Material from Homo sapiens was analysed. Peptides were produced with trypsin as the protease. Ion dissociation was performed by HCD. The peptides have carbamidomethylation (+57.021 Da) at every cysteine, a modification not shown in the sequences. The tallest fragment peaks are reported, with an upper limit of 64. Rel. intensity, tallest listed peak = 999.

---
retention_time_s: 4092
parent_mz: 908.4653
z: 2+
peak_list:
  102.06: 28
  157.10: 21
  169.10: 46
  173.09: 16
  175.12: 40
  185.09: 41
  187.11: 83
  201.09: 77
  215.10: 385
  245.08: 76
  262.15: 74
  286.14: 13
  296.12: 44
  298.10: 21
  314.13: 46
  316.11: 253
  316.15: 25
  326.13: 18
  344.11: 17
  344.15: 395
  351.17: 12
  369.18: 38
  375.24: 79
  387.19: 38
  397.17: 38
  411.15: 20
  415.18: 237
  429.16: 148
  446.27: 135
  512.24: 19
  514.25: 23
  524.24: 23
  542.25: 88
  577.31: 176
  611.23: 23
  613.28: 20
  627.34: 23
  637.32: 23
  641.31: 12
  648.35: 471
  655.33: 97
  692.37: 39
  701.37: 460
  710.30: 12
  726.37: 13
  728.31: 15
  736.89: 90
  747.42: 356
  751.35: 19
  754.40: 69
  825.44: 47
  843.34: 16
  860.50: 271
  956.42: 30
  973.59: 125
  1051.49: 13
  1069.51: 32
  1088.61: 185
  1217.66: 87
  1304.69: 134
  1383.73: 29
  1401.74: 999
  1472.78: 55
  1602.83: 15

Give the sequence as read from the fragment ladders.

Precursor m/z 908.4653, charge 2+, neutral mass 1814.916 Da.

y ladder, read from the C-terminal end, beginning with water plus a proton (19.018):
y1 175.12: +156.10 = R
y2 262.15: +87.03 = S
y3 375.24: +113.09 = L/I
y4 446.27: +71.03 = A
y5 577.31: +131.04 = M
y6 648.35: +71.04 = A
y7 747.42: +99.07 = V
y8 860.50: +113.08 = L/I
y9 973.59: +113.09 = L/I
y10 1088.61: +115.02 = D
y11 1217.66: +129.05 = E
y12 1304.69: +87.03 = S
y13 1401.74: +97.05 = P
y14 1472.78: +71.04 = A
Going from the last y ion to the whole peptide (MH+): 343.14 = a gap of unknown composition

The b series goes from the N-terminus, and its starting value is a proton (1.007):
b2 215.10: +214.09 = a gap consistent with D + V
b3 344.15: +129.05 = E
b4 415.18: +71.03 = A
b5 512.24: +97.06 = P
b7 728.31: +216.07 = a gap consistent with D + T, or E + S
b8 843.34: +115.03 = D
b9 956.42: +113.08 = L/I
b10 1069.51: +113.09 = L/I

Result: [214.09]EAPSEDLLVAMALSR, incomplete where a mass is shown. Leu and Ile weigh the same, so both are written L.

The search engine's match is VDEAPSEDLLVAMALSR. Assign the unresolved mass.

214.09 Da is VD, whose residues add up to 214.095.
Whole peptide: calculated 1814.908 Da, measured 1814.916.

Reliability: secure
Annotated peaks: imm. E (102.06), internal PS-CO (157.10), internal AP (169.10), internal EA-CO (173.09), y1 (175.12), internal PS (185.09), a2 (187.11), internal EA (201.09), b2 (215.10), internal DE (245.08), y2 (262.15), internal PSE-H2O (296.12), internal DEA-H2O (298.10), internal PSE (314.13), internal DEA (316.11), a3 (316.15), b3-H2O (326.13), b3 (344.15), y3 (375.24), a4 (387.19), b4-H2O (397.17), b4 (415.18), internal PSED (429.16), y4 (446.27), b5 (512.24), internal PSEDL (542.25), y5 (577.31), y6 (648.35), internal PSEDLL (655.33), y13-H2O++ (692.37), y13++ (701.37), b7-H2O (710.30), b7 (728.31), y14++ (736.89), y7 (747.42), b8 (843.34), y8 (860.50), b9 (956.42), y9 (973.59), b10-H2O (1051.49), b10 (1069.51), y10 (1088.61), y11 (1217.66), y12 (1304.69), y13-H2O (1383.73), y13 (1401.74), y14 (1472.78)